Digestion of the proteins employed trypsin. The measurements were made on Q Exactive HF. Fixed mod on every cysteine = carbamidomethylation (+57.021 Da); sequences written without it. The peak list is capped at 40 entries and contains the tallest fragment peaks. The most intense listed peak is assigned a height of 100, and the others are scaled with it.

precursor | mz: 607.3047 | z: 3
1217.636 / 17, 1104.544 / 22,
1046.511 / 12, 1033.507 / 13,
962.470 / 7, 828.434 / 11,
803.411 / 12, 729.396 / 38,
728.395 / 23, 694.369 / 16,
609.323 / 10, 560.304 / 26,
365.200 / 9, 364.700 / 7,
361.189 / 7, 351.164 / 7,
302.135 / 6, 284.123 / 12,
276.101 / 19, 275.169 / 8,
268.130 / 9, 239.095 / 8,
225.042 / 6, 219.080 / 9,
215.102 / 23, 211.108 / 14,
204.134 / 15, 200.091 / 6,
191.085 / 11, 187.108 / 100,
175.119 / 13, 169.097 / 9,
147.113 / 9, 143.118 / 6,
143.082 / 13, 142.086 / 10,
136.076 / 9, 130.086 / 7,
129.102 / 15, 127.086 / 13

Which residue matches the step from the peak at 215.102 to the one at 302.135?
The separation is 87.033, consistent with serine (S) at residue mass 87.032.

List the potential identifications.
DVSMGIIAAMRDPSTAGK
P(correct): 0.99

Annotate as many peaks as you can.
mz,ion
129.102,y1-H2O
130.086,y1-NH3
143.082,int(AA)
147.113,y1
187.108,a2
191.085,int(SM-CO)
204.134,y2
215.102,b2
219.080,int(SM)
275.169,y3
276.101,int(SMG)
284.123,b3-H2O
302.135,b3
560.304,y6
609.323,y12(2+)
694.369,y14(2+)
803.411,y16(2+)
962.470,y9
1033.507,y10
1104.544,y11
1217.636,y12

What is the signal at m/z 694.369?
The signal at m/z 694.369 corresponds to y14(2+), namely the last 14 residues (GIIAAMRDPSTAGK), charge 2+.

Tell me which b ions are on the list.
b2 and b3.